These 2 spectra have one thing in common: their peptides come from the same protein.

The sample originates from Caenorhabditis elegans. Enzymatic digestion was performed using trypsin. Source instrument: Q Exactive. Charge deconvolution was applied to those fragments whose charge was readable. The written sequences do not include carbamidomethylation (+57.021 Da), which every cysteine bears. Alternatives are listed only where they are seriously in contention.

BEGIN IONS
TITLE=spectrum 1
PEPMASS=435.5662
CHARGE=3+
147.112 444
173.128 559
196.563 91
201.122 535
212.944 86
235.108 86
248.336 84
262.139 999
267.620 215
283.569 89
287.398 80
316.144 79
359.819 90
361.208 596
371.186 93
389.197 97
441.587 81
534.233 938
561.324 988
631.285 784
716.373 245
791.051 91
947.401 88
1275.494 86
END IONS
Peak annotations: 147.11: y1 +K | 262.14: y2 +D | 361.21: y3 +V | 561.32: y5 +SL | 534.23: b4 | 267.62: b4²⁺ | 631.29: b5 +P | 316.14: b5²⁺ | 235.11: a2 | 173.13: internal IS-CO | 201.12: internal IS
Sequences that fit: {"DFRDPISLVDK": "almost certain"}

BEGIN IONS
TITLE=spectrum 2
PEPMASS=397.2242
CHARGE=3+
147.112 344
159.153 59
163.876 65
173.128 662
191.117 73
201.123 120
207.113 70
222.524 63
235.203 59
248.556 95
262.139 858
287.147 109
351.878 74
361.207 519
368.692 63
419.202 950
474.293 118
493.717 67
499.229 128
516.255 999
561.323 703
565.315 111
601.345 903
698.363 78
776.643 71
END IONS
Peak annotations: 147.11: y1 +K | 262.14: y2 +D | 361.21: y3 +V | 474.29: y4 +L | 561.32: y5 +S | 419.20: b3 +FRD | 516.26: b4 +P | 287.15: b2-NH3 | 499.23: b4-NH3 | 698.36: b6-H2O | 173.13: internal IS-CO | 201.12: internal IS
Sequences that fit: {"FRDPISLVDK": "almost certain"}

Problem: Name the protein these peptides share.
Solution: Serine/threonine-protein phosphatase Pgam5, mitochondrial (pgam-5, Q09422).

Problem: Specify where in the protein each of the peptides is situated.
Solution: DFRDPISLVDK (61-71), FRDPISLVDK (62-71).

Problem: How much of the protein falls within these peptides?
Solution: The peptides include 11 of the 284 residues of the protein (4%).